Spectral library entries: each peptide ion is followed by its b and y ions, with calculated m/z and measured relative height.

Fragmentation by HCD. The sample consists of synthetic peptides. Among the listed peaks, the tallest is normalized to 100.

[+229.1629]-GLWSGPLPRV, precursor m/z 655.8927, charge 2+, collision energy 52
<118.086, 1> <y1>
<274.187, 4> <y2>
<287.192, 100> <b1>
<371.240, 14> <y3>
<400.276, 79> <b2>
<484.324, 1> <y4>
<581.377, 2> <y5>
<586.355, 27> <b3>
<638.398, 4> <y6>
<673.387, 29> <b4>
<725.430, 3> <y7>
<730.409, 42> <b5>
<827.461, 2> <b6>
<911.510, 1> <y8>

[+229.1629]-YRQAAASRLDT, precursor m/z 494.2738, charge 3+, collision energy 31
<120.066, 13> <y1>
<235.092, 13> <y2>
<275.171, 60> <b2²⁺>
<339.200, 20> <b3²⁺>
<374.719, 7> <b4²⁺>
<410.237, 13> <b5²⁺>
<445.756, 20> <b6²⁺>
<489.272, 27> <b7²⁺>
<549.335, 20> <b2>
<591.310, 20> <y5>
<662.347, 100> <y6>
<733.384, 33> <y7>
<804.421, 13> <y8>
<932.480, 7> <y9>

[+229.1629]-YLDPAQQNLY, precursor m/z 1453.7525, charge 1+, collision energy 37
<393.234, 32> <b1>
<506.318, 17> <b2>
<621.345, 100> <b3>
<718.397, 5> <b4>
<789.434, 8> <b5>
<917.493, 6> <b6>
<1045.552, 3> <b7>
<1159.594, 3> <b8>

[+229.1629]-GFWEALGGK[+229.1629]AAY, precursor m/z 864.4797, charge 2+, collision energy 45
<182.081, 2> <y1>
<287.192, 100> <b1>
<434.260, 91> <b2>
<620.339, 38> <b3>
<681.413, 3> <y4>
<702.906, 3> <b9²⁺>
<721.388, 28> <y11²⁺>
<738.435, 7> <y5>
<749.382, 80> <b4>
<795.456, 11> <y6>
<820.419, 36> <b5>
<908.540, 4> <y7>
<933.503, 8> <b6>
<979.577, 3> <y8>
<990.525, 5> <b7>
<1047.546, 4> <b8>
<1108.620, 2> <y9>

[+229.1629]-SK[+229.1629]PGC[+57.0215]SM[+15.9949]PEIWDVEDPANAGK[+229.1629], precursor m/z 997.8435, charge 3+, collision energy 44
<317.202, 33> <b1>
<337.734, 22> <b2²⁺>
<376.276, 58> <y1>
<386.260, 7> <b3²⁺>
<414.771, 15> <b4²⁺>
<433.297, 100> <y2>
<494.786, 51> <b5²⁺>
<504.334, 65> <y3>
<538.302, 100> <b6²⁺>
<611.820, 14> <b7²⁺>
<618.377, 43> <y4>
<674.460, 76> <b2>
<689.414, 26> <y5>
<724.868, 6> <b9²⁺>
<786.467, 99> <y6>
<828.534, 12> <b4>
<901.494, 11> <y7>
<988.565, 11> <b5>
<1030.537, 6> <y8>
<1075.597, 32> <b6>
<1129.605, 4> <y9>

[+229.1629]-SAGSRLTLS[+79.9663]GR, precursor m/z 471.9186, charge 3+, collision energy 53
<175.119, 100> <y1>
<232.140, 24> <y2>
<307.139, 2> <y5²⁺>
<317.202, 73> <b1>
<344.701, 40> <b5²⁺>
<388.239, 62> <b2>
<445.261, 79> <b3>
<451.766, 6> <b7²⁺>
<532.293, 31> <b4>

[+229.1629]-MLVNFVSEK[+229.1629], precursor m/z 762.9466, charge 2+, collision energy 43
<361.211, 100> <b1>
<376.276, 36> <y1>
<474.295, 71> <b2>
<505.318, 15> <y2>
<573.363, 35> <b3>
<592.350, 36> <y3>
<687.406, 43> <b4>
<691.419, 16> <y4>
<834.474, 20> <b5>
<838.487, 9> <y5>
<933.543, 7> <b6>
<952.530, 12> <y6>
<1020.575, 2> <b7>
<1051.599, 6> <y7>
<1149.618, 1> <b8>
<1164.683, 4> <y8>

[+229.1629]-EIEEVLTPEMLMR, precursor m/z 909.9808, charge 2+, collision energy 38
<175.119, 52> <y1>
<306.159, 9> <y2>
<359.213, 100> <b1>
<419.243, 6> <y3>
<472.297, 27> <b2>
<550.284, 31> <y4>
<601.339, 31> <b3>
<679.327, 2> <y5>
<730.382, 54> <b4>
<776.379, 22> <y6>
<829.450, 43> <b5>
<877.427, 12> <y7>
<942.535, 26> <b6>
<990.511, 14> <y8>
<1043.582, 20> <b7>
<1089.579, 15> <y9>
<1218.622, 14> <y10>
<1269.678, 5> <b9>
<1347.665, 12> <y11>
<1400.718, 1> <b10>
<1460.749, 12> <y12>

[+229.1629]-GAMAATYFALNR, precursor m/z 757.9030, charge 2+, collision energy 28
<175.119, 100> <y1>
<287.192, 33> <b1>
<358.229, 39> <b2>
<489.269, 74> <b3>
<560.306, 44> <b4>
<620.352, 15> <y5>
<631.344, 33> <b5>
<732.391, 48> <b6>
<783.415, 16> <y6>
<884.462, 20> <y7>
<895.455, 58> <b7>
<955.500, 38> <y8>
<1026.537, 49> <y9>
<1042.523, 30> <b8>
<1113.560, 44> <b9>
<1157.577, 33> <y10>
<1226.644, 23> <b10>
<1340.687, 29> <b11>

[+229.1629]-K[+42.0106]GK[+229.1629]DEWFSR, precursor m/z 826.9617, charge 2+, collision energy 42
<175.119, 90> <y1>
<262.151, 26> <y2>
<400.276, 74> <b1>
<409.219, 16> <y3>
<457.297, 19> <b2>
<465.295, 44> <b4²⁺>
<529.816, 34> <b5²⁺>
<595.299, 65> <y4>
<622.856, 11> <b6²⁺>
<627.327, 4> <y8²⁺>
<696.390, 5> <b7²⁺>
<724.341, 100> <y5>
<814.555, 6> <b3>
<839.368, 8> <y6>
<929.582, 29> <b4>
<1058.625, 10> <b5>
<1253.648, 6> <y8>
<1478.804, 23> <b8>

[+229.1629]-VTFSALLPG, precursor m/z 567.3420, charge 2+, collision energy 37
<173.092, 89> <y2>
<286.176, 3> <y3>
<329.239, 9> <b1>
<430.286, 6> <b2>
<577.355, 7> <b3>
<664.387, 28> <b4>
<735.424, 100> <b5>
<848.508, 71> <b6>
<961.592, 11> <b7>

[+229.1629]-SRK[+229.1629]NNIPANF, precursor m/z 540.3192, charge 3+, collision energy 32
<166.086, 24> <y1>
<280.129, 15> <y2>
<351.166, 2> <y3>
<415.784, 2> <b3²⁺>
<448.219, 21> <y4>
<472.806, 4> <b4²⁺>
<529.827, 23> <b5²⁺>
<586.369, 49> <b6²⁺>
<634.896, 18> <b7²⁺>
<670.414, 69> <b8²⁺>
<727.436, 100> <b9²⁺>

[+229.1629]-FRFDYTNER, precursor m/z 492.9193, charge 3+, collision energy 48
<175.119, 98> <y1>
<267.173, 36> <b2²⁺>
<304.162, 15> <y2>
<340.708, 4> <b3²⁺>
<377.239, 33> <b1>
<398.221, 100> <b4²⁺>
<418.204, 24> <y3>
<479.753, 5> <b5²⁺>
<519.252, 28> <y4>
<530.277, 3> <b6²⁺>
<533.340, 2> <b2>
<587.298, 3> <b7²⁺>
<682.315, 28> <y5>
<795.435, 4> <b4>
<797.342, 8> <y6>
<944.411, 6> <y7>